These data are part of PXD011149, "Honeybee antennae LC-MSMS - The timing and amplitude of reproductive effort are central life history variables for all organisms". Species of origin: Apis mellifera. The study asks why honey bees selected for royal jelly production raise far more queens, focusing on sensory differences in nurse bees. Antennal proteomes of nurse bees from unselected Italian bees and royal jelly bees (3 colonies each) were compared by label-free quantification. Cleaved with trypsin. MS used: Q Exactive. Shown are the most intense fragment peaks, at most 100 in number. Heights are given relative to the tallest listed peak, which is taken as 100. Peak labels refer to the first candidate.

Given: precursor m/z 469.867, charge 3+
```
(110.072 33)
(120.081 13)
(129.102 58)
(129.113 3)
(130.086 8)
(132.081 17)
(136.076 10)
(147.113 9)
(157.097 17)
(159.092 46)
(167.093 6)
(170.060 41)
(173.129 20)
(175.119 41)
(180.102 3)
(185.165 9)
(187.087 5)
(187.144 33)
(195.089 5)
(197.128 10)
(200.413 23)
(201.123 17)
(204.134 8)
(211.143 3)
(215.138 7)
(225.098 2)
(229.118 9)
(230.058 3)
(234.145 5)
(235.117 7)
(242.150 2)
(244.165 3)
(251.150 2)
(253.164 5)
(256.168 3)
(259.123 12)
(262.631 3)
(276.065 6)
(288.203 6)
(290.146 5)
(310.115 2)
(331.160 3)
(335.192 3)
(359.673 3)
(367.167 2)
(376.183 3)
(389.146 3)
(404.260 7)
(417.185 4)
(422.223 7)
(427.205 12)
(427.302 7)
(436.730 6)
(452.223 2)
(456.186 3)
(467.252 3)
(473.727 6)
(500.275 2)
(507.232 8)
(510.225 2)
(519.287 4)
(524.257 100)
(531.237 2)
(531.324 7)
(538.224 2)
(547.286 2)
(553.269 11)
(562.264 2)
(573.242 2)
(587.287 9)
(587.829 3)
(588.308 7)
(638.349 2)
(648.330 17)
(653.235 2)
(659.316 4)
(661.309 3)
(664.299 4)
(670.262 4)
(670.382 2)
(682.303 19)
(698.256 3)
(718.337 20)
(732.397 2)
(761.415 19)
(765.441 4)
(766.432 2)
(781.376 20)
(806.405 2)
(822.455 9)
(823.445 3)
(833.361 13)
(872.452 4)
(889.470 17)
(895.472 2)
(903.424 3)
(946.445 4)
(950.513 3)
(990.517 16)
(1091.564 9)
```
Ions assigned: 175.119 y1, 290.146 y2, 427.205 y3, 524.257 y4, 262.631 y4^2, 661.309 y5, 331.160 y5^2, 718.337 y6, 359.673 y6^2, 833.361 y7, 417.185 y7^2, 946.445 y8, 473.727 y8^2, 531.237 y9^2, 507.232 y4-NH3, 310.115 internal DGH, 389.146 internal C[Carbamidomethyl]DL, 110.072 Imm-H, 129.113 Imm-R, 159.092 Imm-W
Assignment: WC[Carbamidomethyl]DLDGHPHDR (99%)
Modified residues: carbamidomethylation on C2
Calculated monoisotopic mass: 1406.5786 Da
Explained intensity: 32%
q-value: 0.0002
From protein: SPARC (LOC408937, A0A7M7GQ39)
Likely co-fragmented peptide: ISLTTQLEDTKR, charge 3, m/z 468.93; its peaks: 201.123 b2, 404.260 y3, 519.287 y4, 648.330 y5, 761.415 y6, 889.470 y7, 990.517 y8, 1091.564 y9